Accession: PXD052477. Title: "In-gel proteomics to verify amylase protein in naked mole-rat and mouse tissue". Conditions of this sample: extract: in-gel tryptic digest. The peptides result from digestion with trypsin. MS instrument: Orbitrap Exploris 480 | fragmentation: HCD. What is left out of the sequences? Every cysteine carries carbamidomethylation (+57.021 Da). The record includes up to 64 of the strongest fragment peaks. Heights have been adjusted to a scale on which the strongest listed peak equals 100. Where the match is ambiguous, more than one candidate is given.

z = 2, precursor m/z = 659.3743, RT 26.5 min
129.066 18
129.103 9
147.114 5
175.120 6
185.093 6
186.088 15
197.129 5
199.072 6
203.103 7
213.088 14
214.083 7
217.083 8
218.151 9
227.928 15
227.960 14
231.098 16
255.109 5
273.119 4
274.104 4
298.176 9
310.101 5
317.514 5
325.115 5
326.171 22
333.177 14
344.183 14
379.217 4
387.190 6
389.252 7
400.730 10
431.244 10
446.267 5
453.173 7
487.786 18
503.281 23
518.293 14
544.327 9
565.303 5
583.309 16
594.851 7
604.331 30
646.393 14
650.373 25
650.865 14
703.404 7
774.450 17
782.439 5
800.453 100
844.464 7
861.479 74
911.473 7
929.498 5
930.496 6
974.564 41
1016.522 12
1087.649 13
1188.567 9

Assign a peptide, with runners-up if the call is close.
{"ETILSQKETIR": "almost certain"}

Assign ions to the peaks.
y1 (175.120), y3 (389.252), y4 (518.293), y5 (646.393), y6 (774.450), y7 (861.479), y7(2+) (431.244), y8 (974.564), y8(2+) (487.786), y9 (1087.649), y9(2+) (544.327), y10(2+) (594.851), b2 (231.098), b3 (344.183), b7 (800.453), b7(2+) (400.730), b8 (929.498), y6-NH3(2+) (379.217), b2-H2O (213.088), b3-H2O (326.171), b7-H2O (782.439), a2 (203.103), parent-H2O(2+) (650.373), parent-NH3(2+) (650.865), b8 M+1 (930.496)

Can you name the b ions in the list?
b2, b3, b7 and b8.

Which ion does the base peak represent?
The signal at m/z 800.453 is annotated b7: the first 7 residues (ETILSQK), charge 1+.

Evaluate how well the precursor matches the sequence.
That is an error of +3.1 ppm, since the calculated m/z is 659.3723.

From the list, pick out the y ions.
y1, y3, y4, y5, y6, y7, y8, y9 and y10.